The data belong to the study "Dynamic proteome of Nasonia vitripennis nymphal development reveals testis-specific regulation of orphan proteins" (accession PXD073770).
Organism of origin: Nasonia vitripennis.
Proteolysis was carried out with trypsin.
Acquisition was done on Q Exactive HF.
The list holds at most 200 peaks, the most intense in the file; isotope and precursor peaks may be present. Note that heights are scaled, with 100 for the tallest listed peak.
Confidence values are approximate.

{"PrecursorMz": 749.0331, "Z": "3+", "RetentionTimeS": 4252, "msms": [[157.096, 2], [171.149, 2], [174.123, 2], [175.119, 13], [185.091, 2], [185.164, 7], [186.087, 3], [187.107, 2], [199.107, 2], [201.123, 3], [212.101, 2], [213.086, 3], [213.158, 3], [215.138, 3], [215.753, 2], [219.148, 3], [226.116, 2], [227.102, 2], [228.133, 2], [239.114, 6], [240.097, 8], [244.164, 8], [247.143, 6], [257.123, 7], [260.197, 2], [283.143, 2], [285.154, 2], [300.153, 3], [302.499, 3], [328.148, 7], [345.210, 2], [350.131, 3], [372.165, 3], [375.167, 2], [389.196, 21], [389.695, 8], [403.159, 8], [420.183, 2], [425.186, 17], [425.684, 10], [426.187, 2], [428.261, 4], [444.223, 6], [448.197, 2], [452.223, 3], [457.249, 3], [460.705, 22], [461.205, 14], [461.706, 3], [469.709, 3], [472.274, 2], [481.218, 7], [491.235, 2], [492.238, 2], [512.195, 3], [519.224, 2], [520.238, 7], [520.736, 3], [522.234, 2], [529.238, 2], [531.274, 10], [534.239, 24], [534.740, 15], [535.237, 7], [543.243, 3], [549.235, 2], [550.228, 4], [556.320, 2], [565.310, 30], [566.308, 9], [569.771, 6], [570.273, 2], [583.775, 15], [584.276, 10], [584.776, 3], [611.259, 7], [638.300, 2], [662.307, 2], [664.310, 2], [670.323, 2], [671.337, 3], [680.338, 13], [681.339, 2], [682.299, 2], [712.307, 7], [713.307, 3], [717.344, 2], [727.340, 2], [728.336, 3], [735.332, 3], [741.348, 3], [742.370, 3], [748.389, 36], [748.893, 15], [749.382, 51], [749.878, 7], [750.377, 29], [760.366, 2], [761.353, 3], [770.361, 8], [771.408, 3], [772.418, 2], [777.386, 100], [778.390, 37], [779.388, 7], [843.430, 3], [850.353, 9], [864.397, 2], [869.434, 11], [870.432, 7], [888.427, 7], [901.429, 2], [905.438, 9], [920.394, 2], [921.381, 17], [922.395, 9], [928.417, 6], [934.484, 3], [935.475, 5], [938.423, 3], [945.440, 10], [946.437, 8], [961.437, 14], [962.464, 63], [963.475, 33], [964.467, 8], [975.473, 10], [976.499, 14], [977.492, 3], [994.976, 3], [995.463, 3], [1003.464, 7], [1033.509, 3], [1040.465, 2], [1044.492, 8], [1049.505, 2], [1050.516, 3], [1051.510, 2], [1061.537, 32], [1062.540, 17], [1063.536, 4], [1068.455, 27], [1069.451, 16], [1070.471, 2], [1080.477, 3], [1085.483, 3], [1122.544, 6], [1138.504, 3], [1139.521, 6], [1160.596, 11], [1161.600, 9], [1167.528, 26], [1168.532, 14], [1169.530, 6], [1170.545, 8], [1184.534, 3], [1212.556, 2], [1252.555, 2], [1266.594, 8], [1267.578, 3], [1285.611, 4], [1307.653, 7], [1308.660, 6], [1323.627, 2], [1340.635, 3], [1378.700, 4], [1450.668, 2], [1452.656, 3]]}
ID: QQYFYHAFVVGQPDLNYR [very high]
Elemental formula: C106H145N27O28 | Theoretical neutral mass: 2244.0752 Da | Error: +1.0 ppm | Backbone bonds with an ion: 13 of 17 | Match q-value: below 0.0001 | Protein: alpha-glucosidase (A0A7M6URF2) | Residues the ladder does not order: F4-H6, N16-Y17
Matched peaks: 175.119 (y1), 452.223 (y3), 565.310 (y4), 680.338 (y5), 777.386 (y6), 389.196 (y6 2+), 905.438 (y7), 962.464 (y8), 1061.537 (y9), 531.274 (y9 2+), 1160.596 (y10), 1307.653 (y11), 1378.700 (y12), 994.976 (y16 2+), 257.123 (b2), 420.183 (b3), 938.423 (b7), 469.709 (b7 2+), 1085.483 (b8), 543.243 (b8 2+), 1184.534 (b9), 1340.635 (b11), 760.366 (y6-NH3), 888.427 (y7-NH3), 444.223 (y7-H2O 2+), 945.440 (y8-NH3), 1044.492 (y9-NH3), 1050.516 (y17-NH3 2+), 239.114 (b2-H2O), 240.097 (b2-NH3), 403.159 (b3-NH3), 549.235 (b4-H2O), 550.228 (b4-NH3), 712.307 (b5-H2O), 850.353 (b6-NH3), 425.186 (b6-H2O 2+), 920.394 (b7-H2O), 921.381 (b7-NH3), 460.705 (b7-H2O 2+), 1068.455 (b8-NH3), 534.239 (b8-H2O 2+), 1167.528 (b9-NH3), 583.775 (b9-H2O 2+), 1266.594 (b10-NH3), 1323.627 (b11-NH3), 662.307 (b11-NH3 2+), 1450.668 (b12-H2O), 157.096 (int. VG), 185.091 (int. PD-CO), 186.087 (int. GQ), 213.086 (int. PD), 226.116 (int. QP), 228.133 (int. LN), 285.154 (int. VGQ), 372.165 (int. YHA), 448.197 (int. FYH), 611.259 (int. YFYH), 389.695 (y6 2+ M+1), 425.684 (b6-H2O 2+ M+1), 426.187 (b6-H2O 2+ M+2), 461.205 (b7-H2O 2+ M+1), 461.706 (b7-H2O 2+ M+2), 534.740 (b8-H2O 2+ M+1), 535.237 (b8-H2O 2+ M+2), 566.308 (y4 M+1), 584.276 (b9-H2O 2+ M+1), 584.776 (b9-H2O 2+ M+2), 681.339 (y5 M+1), 713.307 (b5-H2O M+1), 778.390 (y6 M+1), 779.388 (y6 M+2), 946.437 (y8-NH3 M+1), 963.475 (y8 M+1), 1062.540 (y9 M+1), 1063.536 (y9 M+2), 1069.451 (b8-NH3 M+1), 1161.600 (y10 M+1), 1168.532 (b9-NH3 M+1), 1169.530 (b9-NH3 M+2), 1308.660 (y11 M+1)
Probable co-eluting peptide: VFFDM(ox)TADGAPVGR (2+, m/z 749.85): 247.143 (b2), 428.261 (y4), 556.320 (y6), 843.430 (y9), 1252.555 (y12)